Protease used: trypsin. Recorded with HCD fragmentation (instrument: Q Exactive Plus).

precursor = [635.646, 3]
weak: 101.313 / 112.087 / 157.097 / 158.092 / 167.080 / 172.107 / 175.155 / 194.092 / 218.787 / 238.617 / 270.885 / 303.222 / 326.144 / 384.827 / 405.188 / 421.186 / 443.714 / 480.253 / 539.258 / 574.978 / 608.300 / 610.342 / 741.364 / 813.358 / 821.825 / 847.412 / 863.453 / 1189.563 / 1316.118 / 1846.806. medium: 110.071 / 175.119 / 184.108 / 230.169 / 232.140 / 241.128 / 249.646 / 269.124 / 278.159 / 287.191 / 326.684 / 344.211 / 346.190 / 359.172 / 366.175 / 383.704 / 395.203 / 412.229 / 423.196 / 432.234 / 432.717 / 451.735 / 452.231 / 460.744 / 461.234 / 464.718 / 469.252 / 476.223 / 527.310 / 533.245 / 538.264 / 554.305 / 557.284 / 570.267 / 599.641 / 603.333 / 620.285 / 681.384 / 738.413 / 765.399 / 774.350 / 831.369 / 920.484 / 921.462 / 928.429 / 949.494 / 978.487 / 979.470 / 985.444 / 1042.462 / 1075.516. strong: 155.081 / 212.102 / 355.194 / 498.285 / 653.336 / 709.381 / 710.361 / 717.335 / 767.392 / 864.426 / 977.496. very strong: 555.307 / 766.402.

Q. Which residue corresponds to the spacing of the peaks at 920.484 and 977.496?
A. They sit 57.012 apart, and that matches glycine (G) (residue mass 57.021).

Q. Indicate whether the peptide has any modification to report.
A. Yes. Modification entry: a TMT 6/10/11-plex tag on the N-terminus and oxidation on M19.

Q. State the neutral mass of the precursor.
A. 1903.916 Da, where the mass equals 3 times (m/z − 1.00728).

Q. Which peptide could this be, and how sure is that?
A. [+229.1629]-GGPGGPGGPGGPGGPSGPM[+15.9949]GR
Reliability: confident

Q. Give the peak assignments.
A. y1 at 175.119; y2 at 232.140; y4 at 476.223; y4++ at 238.617; y5 at 533.245; y6 at 620.285; y7 at 717.335; y7++ at 359.172; y8 at 774.350; y9 at 831.369; y10 at 928.429; y10++ at 464.718; y11 at 985.444; y12 at 1042.462; y13++ at 570.267; b1 at 287.191; b2 at 344.211; b4 at 498.285; b5 at 555.307; b7 at 709.381; b8 at 766.402; b9 at 863.453; b10 at 920.484; b11 at 977.496; y1-NH3 at 158.092; y4-CH4SO at 412.229; y5-CH4SO at 469.252; y7-CH4SO at 653.336; y9-H2O at 813.358; y10-CH4SO at 864.426; y10-CH4SO++ at 432.717; y13-CH4SO++ at 538.264; y15-CH4SO at 1189.563; a5 at 527.310; a7 at 681.384; internal GP at 155.081; internal GPG at 212.102; internal GPGG at 269.124; internal PGGPG at 366.175; internal PGGPGG at 423.196; imm(R-NH3) at 112.087; whole tag at 230.169

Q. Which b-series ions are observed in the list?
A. b1, b2, b4, b5, b7, b8, b9, b10 and b11.